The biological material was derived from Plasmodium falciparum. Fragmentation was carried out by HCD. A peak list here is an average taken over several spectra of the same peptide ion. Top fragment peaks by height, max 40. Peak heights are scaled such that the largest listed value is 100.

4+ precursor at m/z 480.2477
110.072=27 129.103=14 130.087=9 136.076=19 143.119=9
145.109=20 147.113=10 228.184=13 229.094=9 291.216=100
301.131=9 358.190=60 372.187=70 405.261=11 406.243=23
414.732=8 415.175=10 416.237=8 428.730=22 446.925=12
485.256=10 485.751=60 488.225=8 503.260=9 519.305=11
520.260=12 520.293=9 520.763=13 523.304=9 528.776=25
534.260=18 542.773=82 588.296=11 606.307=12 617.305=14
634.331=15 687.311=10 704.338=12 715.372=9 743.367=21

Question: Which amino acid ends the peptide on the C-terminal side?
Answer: The residue is lysine (K).

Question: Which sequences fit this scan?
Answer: [iTRAQ4plex]-SIC[Carbamidomethyl]THINNISNNDK[iTRAQ4plex], 99%

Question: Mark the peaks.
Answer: {"y1": 291.216, "y2": 406.243, "y3": 520.293, "y4": 634.331, "b4": 606.307, "b5": 743.367, "b5++": 372.187, "b6++": 428.730, "b7++": 485.751, "b8++": 542.773, "y3-NH3": 503.260, "y4-NH3": 617.305, "y5-NH3": 704.338, "b8-NH3++": 534.260, "a5": 715.372, "internal NN": 229.094, "H immonium": 110.072, "tag ion": 145.109}